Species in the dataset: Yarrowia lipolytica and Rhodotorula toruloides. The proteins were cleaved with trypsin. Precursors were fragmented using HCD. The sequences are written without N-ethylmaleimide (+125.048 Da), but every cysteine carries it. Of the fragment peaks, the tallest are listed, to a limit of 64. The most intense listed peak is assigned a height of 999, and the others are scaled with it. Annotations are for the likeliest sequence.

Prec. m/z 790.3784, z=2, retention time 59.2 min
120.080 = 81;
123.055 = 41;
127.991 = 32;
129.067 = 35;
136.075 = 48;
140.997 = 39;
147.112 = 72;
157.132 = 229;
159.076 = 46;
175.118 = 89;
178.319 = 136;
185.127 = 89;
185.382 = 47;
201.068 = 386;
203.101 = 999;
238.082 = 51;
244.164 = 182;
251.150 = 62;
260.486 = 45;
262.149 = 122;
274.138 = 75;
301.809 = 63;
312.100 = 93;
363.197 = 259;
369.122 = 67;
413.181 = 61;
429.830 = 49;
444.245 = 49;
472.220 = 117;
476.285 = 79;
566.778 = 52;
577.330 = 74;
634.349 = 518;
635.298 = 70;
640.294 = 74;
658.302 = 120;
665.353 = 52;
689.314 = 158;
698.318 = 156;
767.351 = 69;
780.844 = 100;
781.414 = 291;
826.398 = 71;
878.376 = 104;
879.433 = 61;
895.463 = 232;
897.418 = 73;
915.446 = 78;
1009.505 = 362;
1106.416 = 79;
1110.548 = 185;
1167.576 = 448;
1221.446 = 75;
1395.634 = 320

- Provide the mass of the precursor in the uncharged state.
  It comes to 1578.742 Da, via (m/z − 1.00728) × 2.

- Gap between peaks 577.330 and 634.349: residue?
  Gap of 57.019 observed, consistent with residue mass 57.021 for glycine (G).

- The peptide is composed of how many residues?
  The peptide is 14 residues long.

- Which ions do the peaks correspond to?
  175.118 is y1, 262.149 is y2, 363.197 is y3, 476.285 is y4, 577.330 is y5, 634.349 is y6, 781.414 is y7, 895.463 is y8, 1009.505 is y9, 1110.548 is y10, 1167.576 is y11, 1395.634 is y12, 698.318 is y12^2, 185.127 is b2, 413.181 is b3, 689.314 is y12-18^2, 157.132 is a2, 159.076 is int GT, 120.080 is Imm-F

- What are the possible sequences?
  ALCGTNNFGTITSR - near certain

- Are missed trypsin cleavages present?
  Count: 0.

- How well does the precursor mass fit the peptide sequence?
  Computed m/z 790.3803, giving -2.4 ppm error.